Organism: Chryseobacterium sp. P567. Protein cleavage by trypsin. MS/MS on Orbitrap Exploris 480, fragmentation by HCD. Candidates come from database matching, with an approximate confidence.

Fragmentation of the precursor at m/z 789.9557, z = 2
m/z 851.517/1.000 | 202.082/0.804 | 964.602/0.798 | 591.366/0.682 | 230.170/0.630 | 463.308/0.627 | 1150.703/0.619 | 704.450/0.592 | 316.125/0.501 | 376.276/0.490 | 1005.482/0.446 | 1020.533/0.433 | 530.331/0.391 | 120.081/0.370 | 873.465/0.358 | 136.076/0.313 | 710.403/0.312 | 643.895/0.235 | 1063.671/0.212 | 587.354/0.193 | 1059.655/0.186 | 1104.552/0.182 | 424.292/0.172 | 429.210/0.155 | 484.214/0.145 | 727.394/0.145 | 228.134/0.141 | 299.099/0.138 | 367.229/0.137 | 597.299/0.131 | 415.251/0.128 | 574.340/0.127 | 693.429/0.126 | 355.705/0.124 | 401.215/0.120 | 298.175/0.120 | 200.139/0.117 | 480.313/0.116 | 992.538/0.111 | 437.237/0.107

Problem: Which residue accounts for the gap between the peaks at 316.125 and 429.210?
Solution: The difference is 113.085, which corresponds to leucine or isoleucine (L/I), residue mass 113.084.

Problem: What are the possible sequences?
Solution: SNNISVIFLQSK[+229.1629] 0.99

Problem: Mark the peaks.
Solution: {"120.081": "imm(F)", "200.139": "internal-NI-CO", "202.082": "b2+", "228.134": "internal-NI", "230.170": "tag ion", "299.099": "b3-NH3+", "316.125": "b3+", "376.276": "y1+", "401.215": "a4+", "429.210": "b4+", "463.308": "y2+", "574.340": "y3-NH3+", "591.366": "y3+", "597.299": "b6-H2O+", "704.450": "y4+", "851.517": "y5+", "964.602": "y6+", "1063.671": "y7+", "1150.703": "y8+"}

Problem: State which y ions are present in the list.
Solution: y1, y2, y3, y4, y5, y6, y7 and y8.

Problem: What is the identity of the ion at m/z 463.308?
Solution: The peak at m/z 463.308 belongs to y2+, i.e. the last 2 residues (SK), charge 1+.

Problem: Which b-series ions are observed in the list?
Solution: b2, b3 and b4.

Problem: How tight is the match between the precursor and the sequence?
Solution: theoretical_mz=789.9563; error=-0.7 ppm.